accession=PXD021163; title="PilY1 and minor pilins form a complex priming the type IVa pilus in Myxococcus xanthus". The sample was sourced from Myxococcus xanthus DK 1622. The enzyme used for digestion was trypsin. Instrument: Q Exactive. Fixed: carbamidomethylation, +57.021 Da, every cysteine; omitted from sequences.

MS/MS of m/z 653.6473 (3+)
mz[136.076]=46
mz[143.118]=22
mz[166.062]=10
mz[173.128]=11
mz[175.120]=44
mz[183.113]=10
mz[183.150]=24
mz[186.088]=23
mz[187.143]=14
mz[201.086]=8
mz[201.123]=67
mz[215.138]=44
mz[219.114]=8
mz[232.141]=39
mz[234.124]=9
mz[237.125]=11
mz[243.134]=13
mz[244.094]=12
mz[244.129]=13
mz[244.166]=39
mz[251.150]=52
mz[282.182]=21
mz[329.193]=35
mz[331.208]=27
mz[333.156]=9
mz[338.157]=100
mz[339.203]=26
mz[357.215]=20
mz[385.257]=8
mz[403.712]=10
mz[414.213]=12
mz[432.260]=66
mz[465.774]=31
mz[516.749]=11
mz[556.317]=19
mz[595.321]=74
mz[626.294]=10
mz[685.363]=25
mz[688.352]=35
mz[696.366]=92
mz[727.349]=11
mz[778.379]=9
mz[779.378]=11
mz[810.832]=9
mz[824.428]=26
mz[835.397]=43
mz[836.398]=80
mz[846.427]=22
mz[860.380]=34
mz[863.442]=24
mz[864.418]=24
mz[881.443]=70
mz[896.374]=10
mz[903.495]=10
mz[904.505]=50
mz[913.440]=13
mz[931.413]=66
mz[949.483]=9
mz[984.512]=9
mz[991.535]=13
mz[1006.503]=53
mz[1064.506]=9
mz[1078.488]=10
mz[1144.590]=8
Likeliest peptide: LHYETTDAFGQTYTVGR - 99%
Mods: none | Molecular formula: C87H127N23O29 | Error: +1.6 ppm | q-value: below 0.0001
Annotation: y6+ (696.366) | y5+ (595.321) | y8+ (881.443) | int. TV (201.123) | b8+ (931.413) | y4+ (432.260) | b2+ (251.150) | immonium Y (136.076) | y1+ (175.120) | y2+ (232.141) | b7+ (860.380) | y3+ (331.208) | y7+ (824.428) | y8-NH3+ (864.418) | y8-H2O+ (863.442) | int. GQ (186.088) | b3+ (414.213) | int. TV-CO (173.128) | b6-H2O+ (727.349) | y7-H2O++ (403.712) | b9+ (1078.488) | int. TV-H2O (183.113) | b5-H2O+ (626.294) | int. FGQ (333.156) | int. AF (219.114)